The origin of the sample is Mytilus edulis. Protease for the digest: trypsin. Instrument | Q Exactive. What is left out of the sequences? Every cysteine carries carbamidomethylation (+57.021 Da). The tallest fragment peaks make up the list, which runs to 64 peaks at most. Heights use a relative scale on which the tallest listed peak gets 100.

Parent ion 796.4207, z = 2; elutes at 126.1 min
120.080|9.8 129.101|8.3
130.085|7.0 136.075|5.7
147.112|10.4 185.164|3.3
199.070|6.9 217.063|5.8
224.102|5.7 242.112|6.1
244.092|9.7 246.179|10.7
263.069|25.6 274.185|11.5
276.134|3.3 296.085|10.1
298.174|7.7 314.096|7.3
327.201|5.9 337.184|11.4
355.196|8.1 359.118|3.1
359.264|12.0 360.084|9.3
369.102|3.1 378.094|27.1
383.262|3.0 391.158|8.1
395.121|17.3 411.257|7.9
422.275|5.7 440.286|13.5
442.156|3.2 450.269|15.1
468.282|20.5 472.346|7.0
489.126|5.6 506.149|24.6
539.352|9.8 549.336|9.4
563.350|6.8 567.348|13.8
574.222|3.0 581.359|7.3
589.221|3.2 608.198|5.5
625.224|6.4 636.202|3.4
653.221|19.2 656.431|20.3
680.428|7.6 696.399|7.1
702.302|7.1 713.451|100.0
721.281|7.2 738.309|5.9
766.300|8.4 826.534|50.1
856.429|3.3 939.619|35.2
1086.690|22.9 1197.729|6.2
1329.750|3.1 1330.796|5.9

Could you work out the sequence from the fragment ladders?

For precursor m/z 796.4207 and charge 2+: neutral mass 1590.827 Da.

The y series goes from the C-terminus, and its starting value is water plus a proton (19.018):
y1 147.112: +128.094 = K
y2 246.179: +99.067 = V
y3 359.264: +113.085 = L/I
y4 472.346: +113.082 = L/I
y6 656.431: +184.085 = possibly P + S (order not shown)
y7 713.451: +57.020 = G
y8 826.534: +113.083 = L/I
y9 939.619: +113.085 = L/I
y10 1086.690: +147.071 = F
Intact peptide (MH+) less the final y ion: 505.14 = residues left unassigned

For the b series, read from the N-terminus and start from a proton (1.007):
b2 263.069: +262.062 = possibly D + M(+15.99), or M + M (order not shown)
b3 378.094: +115.025 = D
b4 506.149: +128.055 = Q
b5 653.221: +147.072 = F
b6 766.300: +113.079 = L/I

Reading, N- to C-terminus: [262.062]DQFLLG[184.085]LLVK (unresolved stretches are given as masses). Leu and Ile weigh the same, so both are written L.

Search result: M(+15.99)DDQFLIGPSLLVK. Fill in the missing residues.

262.062 Da is M(+15.99)D, whose residues add up to 262.062.
184.085 Da is PS, whose residues add up to 184.085.
Peptide mass: 1590.833 Da (calculated).

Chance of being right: 99%
Annotated peaks: 713.45 y7, 826.53 y8, 939.62 y9, 378.09 b3, 263.07 b2, 506.15 b4, 1086.69 y10, 656.43 y6, 653.22 b5, 359.26 y3, 246.18 y2, 147.11 y1, 120.08 imm(F), 244.09 internal DQ, 360.08 b3-H2O, 766.30 b6, 129.10 y1-H2O, 391.16 internal DQF, 355.20 internal IGPS, 411.26 internal PSLL, 298.17 internal PSL, 314.10 b3-CH4SO, 702.30 b6-CH4SO, 130.09 y1-NH3, 472.35 y4, 199.07 b2-CH4SO, 625.22 a5, 1197.73 y11-NH3, 242.11 internal GPS, 738.31 a6, 224.10 internal GPS-H2O, 489.13 b4-NH3, 276.13 internal QF, 442.16 b4-CH4SO, 589.22 b5-CH4SO, 359.12 internal DDQ